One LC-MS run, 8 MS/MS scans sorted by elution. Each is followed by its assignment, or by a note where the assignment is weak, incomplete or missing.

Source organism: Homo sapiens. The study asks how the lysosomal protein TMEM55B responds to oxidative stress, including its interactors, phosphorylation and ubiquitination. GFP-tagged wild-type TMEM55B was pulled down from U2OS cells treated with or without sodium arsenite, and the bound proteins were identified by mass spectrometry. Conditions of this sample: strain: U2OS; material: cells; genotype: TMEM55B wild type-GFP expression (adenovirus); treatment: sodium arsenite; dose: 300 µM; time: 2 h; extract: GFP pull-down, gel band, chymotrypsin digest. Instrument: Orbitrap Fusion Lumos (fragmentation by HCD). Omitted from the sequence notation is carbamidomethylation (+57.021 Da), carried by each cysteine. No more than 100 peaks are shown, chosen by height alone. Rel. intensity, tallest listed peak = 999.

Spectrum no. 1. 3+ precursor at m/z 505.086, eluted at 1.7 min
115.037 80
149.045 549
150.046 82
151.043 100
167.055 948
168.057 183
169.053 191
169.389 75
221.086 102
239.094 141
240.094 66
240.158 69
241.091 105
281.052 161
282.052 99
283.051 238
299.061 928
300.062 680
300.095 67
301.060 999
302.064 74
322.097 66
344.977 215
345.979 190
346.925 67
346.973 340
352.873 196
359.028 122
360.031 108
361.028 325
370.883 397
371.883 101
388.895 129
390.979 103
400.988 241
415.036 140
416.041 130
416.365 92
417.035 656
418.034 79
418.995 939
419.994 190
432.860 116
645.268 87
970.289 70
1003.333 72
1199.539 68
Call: unknown

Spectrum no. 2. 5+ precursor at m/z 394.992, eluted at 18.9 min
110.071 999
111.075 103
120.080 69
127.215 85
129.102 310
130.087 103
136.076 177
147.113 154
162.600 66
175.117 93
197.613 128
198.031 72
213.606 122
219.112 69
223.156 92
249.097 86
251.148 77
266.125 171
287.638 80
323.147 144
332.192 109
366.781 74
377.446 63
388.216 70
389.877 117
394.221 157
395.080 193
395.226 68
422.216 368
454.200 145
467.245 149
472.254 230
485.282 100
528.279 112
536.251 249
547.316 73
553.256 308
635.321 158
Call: none found

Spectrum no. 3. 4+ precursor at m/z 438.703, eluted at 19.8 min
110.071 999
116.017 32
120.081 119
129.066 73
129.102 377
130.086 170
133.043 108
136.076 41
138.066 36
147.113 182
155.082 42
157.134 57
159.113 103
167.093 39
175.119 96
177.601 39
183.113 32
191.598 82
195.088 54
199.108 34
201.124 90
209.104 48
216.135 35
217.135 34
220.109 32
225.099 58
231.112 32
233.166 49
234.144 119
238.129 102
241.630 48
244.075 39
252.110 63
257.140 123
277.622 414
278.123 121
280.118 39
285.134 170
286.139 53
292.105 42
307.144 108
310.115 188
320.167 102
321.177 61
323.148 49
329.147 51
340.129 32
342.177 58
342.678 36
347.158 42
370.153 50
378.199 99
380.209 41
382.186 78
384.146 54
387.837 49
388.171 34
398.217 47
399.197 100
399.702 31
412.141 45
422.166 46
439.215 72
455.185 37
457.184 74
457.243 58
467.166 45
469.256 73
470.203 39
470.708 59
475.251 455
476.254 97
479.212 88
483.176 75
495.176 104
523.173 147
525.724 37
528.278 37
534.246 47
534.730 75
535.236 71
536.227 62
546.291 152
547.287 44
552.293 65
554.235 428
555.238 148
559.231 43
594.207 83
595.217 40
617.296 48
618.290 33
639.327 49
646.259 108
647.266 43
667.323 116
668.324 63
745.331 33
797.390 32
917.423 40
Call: no peptide assigned
A peptide near this m/z would explain some peaks: HFIATVSHDCK [z=3] - 147.113 [y1], 285.134 [b2], 307.144 [y2], 398.217 [b3], 469.256 [b4], 559.231 [y4], 646.259 [y5], 745.331 [y6]

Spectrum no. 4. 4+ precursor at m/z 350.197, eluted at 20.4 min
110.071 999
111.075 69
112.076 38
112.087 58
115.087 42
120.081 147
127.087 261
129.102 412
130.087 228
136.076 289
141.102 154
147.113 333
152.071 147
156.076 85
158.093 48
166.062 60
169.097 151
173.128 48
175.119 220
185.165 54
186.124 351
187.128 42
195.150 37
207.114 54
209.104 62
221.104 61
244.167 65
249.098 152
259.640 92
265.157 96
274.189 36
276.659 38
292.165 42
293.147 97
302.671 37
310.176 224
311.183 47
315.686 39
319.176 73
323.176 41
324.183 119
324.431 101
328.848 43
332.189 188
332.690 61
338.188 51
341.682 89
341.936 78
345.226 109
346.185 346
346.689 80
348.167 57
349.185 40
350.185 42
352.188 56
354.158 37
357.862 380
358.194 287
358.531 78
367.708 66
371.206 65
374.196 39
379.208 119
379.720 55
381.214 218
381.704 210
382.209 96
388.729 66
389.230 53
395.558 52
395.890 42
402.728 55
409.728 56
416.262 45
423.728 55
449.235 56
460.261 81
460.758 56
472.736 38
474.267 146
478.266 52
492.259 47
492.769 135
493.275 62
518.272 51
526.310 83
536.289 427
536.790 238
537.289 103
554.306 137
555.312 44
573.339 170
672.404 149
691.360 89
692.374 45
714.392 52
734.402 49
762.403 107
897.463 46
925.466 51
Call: NVLSNRPVHAYK - 0.99
Modifications: none
Calculated monoisotopic mass: 1396.7575 Da
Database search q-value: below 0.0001
Marked peaks: 110.071 [immonium H], 111.075 [immonium H M+1], 112.087 [immonium R-NH3], 129.102 [y1-H2O], 130.087 [y1-NH3], 136.076 [immonium Y], 147.113 [y1], 186.124 [a2], 187.128 [a2 M+1], 259.640 [y4(2+)], 292.165 [y2-H2O], 293.147 [y2-NH3], 310.176 [y2], 311.183 [y2 M+1], 328.848 [y8(3+)], 357.862 [y9(3+)], 358.194 [y9(3+) M+1], 358.531 [y9(3+) M+2], 381.214 [y3], 395.558 [y10(3+)], 395.890 [y10(3+) M+1], 492.769 [y8(2+)], 493.275 [y8(2+) M+1], 518.272 [y4], 536.289 [y9(2+)], 536.790 [y9(2+) M+1], 537.289 [y9(2+) M+2], 714.392 [y6]

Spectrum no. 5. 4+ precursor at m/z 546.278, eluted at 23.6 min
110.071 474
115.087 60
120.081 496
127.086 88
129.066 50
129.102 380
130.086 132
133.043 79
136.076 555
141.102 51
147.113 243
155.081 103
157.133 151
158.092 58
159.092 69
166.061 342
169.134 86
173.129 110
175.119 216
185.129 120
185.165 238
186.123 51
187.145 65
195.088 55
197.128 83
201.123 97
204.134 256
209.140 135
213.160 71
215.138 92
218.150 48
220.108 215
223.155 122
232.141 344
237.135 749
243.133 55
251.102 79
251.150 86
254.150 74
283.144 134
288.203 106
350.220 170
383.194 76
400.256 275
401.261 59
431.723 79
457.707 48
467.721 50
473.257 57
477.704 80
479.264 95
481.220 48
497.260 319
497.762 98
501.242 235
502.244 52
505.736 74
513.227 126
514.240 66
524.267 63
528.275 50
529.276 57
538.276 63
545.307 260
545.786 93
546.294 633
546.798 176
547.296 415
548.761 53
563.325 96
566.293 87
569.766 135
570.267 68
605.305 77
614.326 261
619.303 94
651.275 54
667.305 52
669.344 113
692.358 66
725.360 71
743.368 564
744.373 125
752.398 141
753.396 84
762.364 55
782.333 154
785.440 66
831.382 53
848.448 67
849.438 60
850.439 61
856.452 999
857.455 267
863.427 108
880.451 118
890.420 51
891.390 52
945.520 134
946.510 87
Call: IAAGRPM[+15.9949]HCQVPGVEYPVGK - 0.99
Modifications: oxidation on M7
Calculated monoisotopic mass: 2181.0823 Da
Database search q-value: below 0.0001
Species: Homo sapiens
Marked peaks: 110.071 [immonium H], 129.102 [y1-H2O], 130.086 [y1-NH3], 133.043 [immonium C(cam)], 136.076 [immonium Y], 147.113 [y1], 157.133 [a2], 185.129 [b2], 186.123 [y2-H2O], 204.134 [y2], 254.150 [int. VPG], 383.194 [int. PGVE], 400.256 [y4], 401.261 [y4 M+1], 473.257 [y9(2+)], 505.736 [b9(2+)], 563.325 [y5], 569.766 [b10(2+)], 570.267 [b10(2+) M+1], 619.303 [b11(2+)], 692.358 [y6], 848.448 [y8], 850.439 [b8]
Apparently also in the isolation window: VHIEIGPDGR [z=2] - 175.119 [y1], 232.141 [y2], 237.135 [b2], 350.220 [b3], 479.264 [b4], 501.242 [y5], 614.326 [y6], 743.368 [y7], 856.452 [y8]

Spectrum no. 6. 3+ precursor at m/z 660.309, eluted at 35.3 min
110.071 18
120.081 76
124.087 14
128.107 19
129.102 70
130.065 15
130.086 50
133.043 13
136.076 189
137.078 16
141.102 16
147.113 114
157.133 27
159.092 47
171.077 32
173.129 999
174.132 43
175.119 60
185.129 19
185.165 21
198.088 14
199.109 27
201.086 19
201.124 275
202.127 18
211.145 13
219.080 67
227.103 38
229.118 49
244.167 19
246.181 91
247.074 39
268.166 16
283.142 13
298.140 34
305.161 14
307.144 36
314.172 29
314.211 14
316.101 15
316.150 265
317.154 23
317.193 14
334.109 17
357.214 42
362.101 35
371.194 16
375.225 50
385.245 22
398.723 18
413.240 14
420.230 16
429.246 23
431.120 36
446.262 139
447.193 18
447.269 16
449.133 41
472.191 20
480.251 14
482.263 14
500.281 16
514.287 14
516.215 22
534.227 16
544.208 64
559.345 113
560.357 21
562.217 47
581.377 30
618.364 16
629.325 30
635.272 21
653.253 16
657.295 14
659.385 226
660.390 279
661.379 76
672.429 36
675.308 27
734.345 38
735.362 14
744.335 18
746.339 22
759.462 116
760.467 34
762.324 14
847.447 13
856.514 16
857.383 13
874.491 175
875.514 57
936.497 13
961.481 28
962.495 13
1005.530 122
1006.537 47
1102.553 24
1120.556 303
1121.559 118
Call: no peptide assigned
A peptide near this m/z would explain some peaks: SLDMDSIIAEVK [z=2] - 147.113 [y1], 201.124 [b2], 246.181 [y2], 316.150 [b3], 375.225 [y3], 446.262 [y4], 447.193 [b4], 559.345 [y5], 562.217 [b5], 672.429 [y6], 759.462 [y7], 874.491 [y8], 1005.530 [y9], 1120.556 [y10]

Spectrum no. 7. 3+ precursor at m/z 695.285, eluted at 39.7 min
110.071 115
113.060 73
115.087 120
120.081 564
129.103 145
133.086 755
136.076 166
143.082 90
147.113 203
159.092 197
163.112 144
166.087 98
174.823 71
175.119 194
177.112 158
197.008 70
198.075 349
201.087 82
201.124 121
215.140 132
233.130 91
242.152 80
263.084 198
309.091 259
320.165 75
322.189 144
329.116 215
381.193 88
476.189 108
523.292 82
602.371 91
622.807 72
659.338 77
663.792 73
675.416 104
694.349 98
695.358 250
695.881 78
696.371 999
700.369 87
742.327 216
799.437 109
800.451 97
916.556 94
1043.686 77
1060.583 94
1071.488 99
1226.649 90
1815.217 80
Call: unidentified

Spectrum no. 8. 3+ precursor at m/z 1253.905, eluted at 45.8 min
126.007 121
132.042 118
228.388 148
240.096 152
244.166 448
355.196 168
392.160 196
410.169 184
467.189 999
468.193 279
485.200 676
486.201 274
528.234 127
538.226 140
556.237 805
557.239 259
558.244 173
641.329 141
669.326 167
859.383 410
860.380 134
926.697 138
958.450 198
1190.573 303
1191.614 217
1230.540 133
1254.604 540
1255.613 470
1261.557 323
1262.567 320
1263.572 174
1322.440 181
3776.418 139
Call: [-17.0265]-QQSTGAIPVTQACLM[+15.9949]EDIEQWLSTDVGNDAEEPK - 0.60
Marked peaks: 240.096 [b2], 244.166 [y2], 355.196 [y3-H2O], 410.169 [b4-H2O], 467.189 [b5-H2O], 468.193 [b5-H2O M+1], 485.200 [b5], 486.201 [b5 M+1], 528.234 [y10-H2O(2+)], 538.226 [b6-H2O], 556.237 [b6], 557.239 [b6 M+1], 558.244 [b6 M+2], 641.329 [a7], 669.326 [b7], 859.383 [y8], 860.380 [y8 M+1], 958.450 [y9], 1261.557 [y12], 1262.567 [y12 M+1], 1263.572 [y12 M+2]